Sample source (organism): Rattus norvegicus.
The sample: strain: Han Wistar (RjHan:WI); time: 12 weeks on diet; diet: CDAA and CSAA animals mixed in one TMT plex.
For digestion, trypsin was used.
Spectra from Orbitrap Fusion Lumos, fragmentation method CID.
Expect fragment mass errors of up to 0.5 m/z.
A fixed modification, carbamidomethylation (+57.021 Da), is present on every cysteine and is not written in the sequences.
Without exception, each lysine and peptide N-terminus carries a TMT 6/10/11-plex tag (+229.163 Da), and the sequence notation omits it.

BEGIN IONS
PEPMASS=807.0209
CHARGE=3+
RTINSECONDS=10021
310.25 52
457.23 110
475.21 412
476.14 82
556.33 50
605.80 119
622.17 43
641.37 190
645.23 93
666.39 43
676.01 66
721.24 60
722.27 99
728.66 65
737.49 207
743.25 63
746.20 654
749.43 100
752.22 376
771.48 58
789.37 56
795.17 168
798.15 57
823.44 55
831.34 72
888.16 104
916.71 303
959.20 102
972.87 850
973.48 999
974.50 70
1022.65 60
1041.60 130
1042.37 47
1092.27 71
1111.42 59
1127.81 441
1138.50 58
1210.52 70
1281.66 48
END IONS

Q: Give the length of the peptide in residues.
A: It contains 20 residues.

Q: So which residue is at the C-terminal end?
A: That is phenylalanine (F).

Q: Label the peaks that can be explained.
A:
475.21 → y4
645.23 → y6
831.34 → y8
1138.50 → y10
666.39 → b3
737.49 → b4
1111.42 → b8
1210.52 → b9
1281.66 → b10
641.37 → b10^2
721.24 → b11^2
795.17 → b12^2
823.44 → b13^2
888.16 → b14^2
916.71 → b15^2
972.87 → b16^2
1041.60 → b17^2
1127.81 → b19^2
457.23 → y4-H2O
789.37 → y15-H2O^2
476.14 → y4 iso1

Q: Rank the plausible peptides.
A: CEM[Oxidation]ASTGEVACFGEGIHTAF
Certainty: confident, 99%

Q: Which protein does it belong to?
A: Carbamoyl-phosphate synthase [ammonia], mitochondrial (Cps1, P07756), residues 1327 to 1346.

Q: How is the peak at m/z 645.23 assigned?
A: The ion y6 accounts for m/z 645.23: the last 6 residues (GIHTAF), charge 1+.

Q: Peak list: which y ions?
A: y4, y6, y8 and y10.

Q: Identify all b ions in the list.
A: b3, b4, b8, b9, b10, b11, b12, b13, b14, b15, b16, b17 and b19.